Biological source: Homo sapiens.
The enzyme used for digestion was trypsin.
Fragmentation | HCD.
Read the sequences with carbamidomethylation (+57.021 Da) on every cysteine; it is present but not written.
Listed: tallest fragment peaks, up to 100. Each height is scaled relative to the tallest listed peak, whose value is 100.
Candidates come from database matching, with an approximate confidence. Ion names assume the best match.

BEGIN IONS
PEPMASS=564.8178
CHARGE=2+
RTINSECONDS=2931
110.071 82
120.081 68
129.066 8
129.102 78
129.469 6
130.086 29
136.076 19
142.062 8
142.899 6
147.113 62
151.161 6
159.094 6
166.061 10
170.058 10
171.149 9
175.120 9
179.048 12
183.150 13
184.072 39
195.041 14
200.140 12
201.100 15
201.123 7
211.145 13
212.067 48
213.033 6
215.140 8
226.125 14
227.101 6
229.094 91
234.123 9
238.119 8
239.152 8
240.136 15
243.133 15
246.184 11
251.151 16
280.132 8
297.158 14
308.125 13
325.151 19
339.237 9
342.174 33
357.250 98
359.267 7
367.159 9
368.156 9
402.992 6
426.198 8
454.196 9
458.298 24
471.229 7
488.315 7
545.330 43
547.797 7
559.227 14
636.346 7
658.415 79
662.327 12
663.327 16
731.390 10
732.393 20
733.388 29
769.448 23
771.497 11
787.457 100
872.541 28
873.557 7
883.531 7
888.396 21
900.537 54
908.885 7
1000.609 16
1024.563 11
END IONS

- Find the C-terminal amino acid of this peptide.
  K (lysine).

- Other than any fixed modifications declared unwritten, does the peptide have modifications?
  None to report.

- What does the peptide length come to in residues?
  It contains 10 residues.

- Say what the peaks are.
  787.46 (y7); 357.25 (y3); 229.09 (b2); 658.42 (y6); 129.10 (y1-H2O); 147.11 (y1); 900.54 (y8); 212.07 (b2-NH3); 545.33 (y5); 342.17 (b3); 130.09 (y1-NH3); 458.30 (y4); 769.45 (y7-H2O); 325.15 (b3-NH3); 201.10 (a2); 243.13 (LE internal); 183.15 (PL-CO internal); 211.15 (PL internal); 454.20 (b4-NH3); 339.24 (y3-H2O); 215.14 (LE-CO internal); 201.12 (LS internal)

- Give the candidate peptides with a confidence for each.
  NNLELSTPLK
Confidence: 0.99
Close rivals: none found

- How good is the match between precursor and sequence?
  m/z (calc) = 564.8166; error = +2.1 ppm.

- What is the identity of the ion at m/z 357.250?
  At m/z 357.250: y3, corresponding to the last 3 residues (PLK), charge 1+.